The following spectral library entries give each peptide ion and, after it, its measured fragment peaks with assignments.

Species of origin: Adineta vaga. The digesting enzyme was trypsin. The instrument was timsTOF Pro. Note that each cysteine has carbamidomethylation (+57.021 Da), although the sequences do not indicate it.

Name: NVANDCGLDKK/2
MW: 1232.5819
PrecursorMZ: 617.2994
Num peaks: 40
214.118 5 b2
275.206 8 y2
330.146 3
390.234 3 y3
414.236 4 internal-GLDK
419.206 5
444.110 4
472.247 4
475.218 6 y8++
493.219 5
498.218 3
516.765 3
537.238 3
551.266 3 y10-H2O++
556.263 3
560.333 6 y5
560.778 10
570.305 4
608.785 12 parent-NH3++
631.254 8
675.242 5
703.372 3
720.375 21 y6
728.263 5
746.288 16
835.400 14 y7
866.452 4
892.375 5
918.472 3
932.413 8 y8-NH3
949.412 9
949.441 26 y8
959.417 5
1002.473 4 y9-H2O
1020.446 5
1020.479 100 y9
1031.466 3
1129.532 17
1129.540 3
1232.591 95
Match confidence: very strong

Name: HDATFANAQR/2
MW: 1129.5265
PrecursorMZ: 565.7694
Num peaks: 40
225.072 3
235.083 2 b2-H2O
253.096 11 b2
306.118 4 b3-H2O
307.665 2
340.163 3
369.690 2
407.173 2 b4-H2O
425.172 3 b4
454.207 2
461.214 2
488.258 9 y4
509.120 2
535.221 5
559.294 10 y5
572.251 6 b5
587.325 2
594.778 2
619.245 2
643.289 3 b6
661.345 2
706.363 23 y6
734.382 2
807.409 20 y7
817.375 2
857.384 2
860.425 4 y8-H2O
871.320 2
878.450 46 y8
879.423 3
887.455 2
938.409 2 b9-H2O
957.451 2
975.458 6 y9-H2O
993.436 2
993.475 42 y9
1003.531 3
1017.431 5
1112.525 6
1130.536 100 parent
Match confidence: very strong

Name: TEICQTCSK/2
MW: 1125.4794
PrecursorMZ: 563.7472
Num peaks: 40
231.136 7
250.132 5
289.095 6 internal-CQ
355.113 7
373.161 7
394.176 17 y3
448.704 15 y7++
487.191 5
495.220 10 y4
495.685 5
502.231 7
513.289 5
516.256 5
537.720 8
541.180 5
542.198 12
544.194 5
546.229 8
550.063 5
554.749 8
555.847 5
562.136 8
587.257 7
606.260 23 y5-NH3
623.200 8
623.282 27 y5
687.402 8
692.302 6
733.331 6
737.310 5
766.304 9
783.312 100 y6
800.491 7
866.337 5
878.389 6 y7-H2O
896.397 57 y7
902.529 5
998.375 8
1109.467 64
1126.479 54
Match confidence: very strong

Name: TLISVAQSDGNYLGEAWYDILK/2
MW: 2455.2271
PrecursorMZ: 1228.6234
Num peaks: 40
373.286 3 y3
397.249 5 b4-H2O
415.251 2 b4
488.311 2 y4
496.315 7 b5-H2O
514.326 2 b5
567.351 3 b6-H2O
585.364 5 b6
616.316 2
651.373 7 y5
695.401 2 b7-H2O
713.418 6 b7
800.449 4 b8
837.453 9 y6
848.386 2
908.488 9 y7
915.477 3 b9
966.468 3
1037.535 2 y8
1087.544 3
1094.532 3
1094.559 10 y9
1139.535 3
1207.642 5 y10
1219.055 2
1249.609 3 b12
1362.697 2 b13
2041.988 4 y18
2111.003 3 y19-H2O
2130.034 7
2242.105 4 y20
2309.128 2
2439.215 21
2455.233 100
2455.539 2
2458.144 27
3683.848 26
4909.193 4
4928.216 2
5000.000 7
Match confidence: very strong

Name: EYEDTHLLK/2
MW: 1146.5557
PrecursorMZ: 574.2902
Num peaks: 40
247.108 10
251.150 8 internal-HL
256.144 8
265.118 36 a2
354.143 22 internal-DTH
373.278 9 y3
402.172 12
419.230 12 y7-H2O++
483.186 22 internal-EDTH
509.765 30 y8++
510.343 18 y4
512.293 8
518.764 14
556.783 9
578.260 11
596.267 30
597.273 30
611.388 44 y5
666.354 18
709.348 9
710.353 13
711.271 11
726.414 73 y6
729.286 16
731.343 11
748.404 22
757.278 49 b6-H2O
759.333 19
775.294 10 b6
779.393 10
837.450 40 y7-H2O
855.457 100 y7
856.434 13
870.376 35 b7-H2O
891.422 9
908.431 20
932.452 22
1018.516 12 y8
1129.553 47
2296.136 27
Match confidence: very strong

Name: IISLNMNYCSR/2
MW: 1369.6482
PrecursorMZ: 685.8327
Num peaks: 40
383.233 10
422.187 15 y3
449.217 10
549.289 13
585.242 20 y4
594.327 12
612.814 12
621.870 7
663.377 8
676.384 11
695.375 9
699.289 42 y5
707.412 11
710.424 10
713.420 25
792.378 12
830.328 25 y6
841.469 7
859.433 9
889.534 11
927.341 10 y7-NH3
939.437 13
944.367 82 y7
969.538 7
981.551 8
1010.483 10
1111.528 30
1127.569 9
1128.570 19
1144.481 43 y9
1169.655 7
1258.592 9
1326.638 13
1352.676 21
1352.769 12
1369.760 100
1370.685 35
2113.910 20
2291.979 18
5000.000 12
Match confidence: strong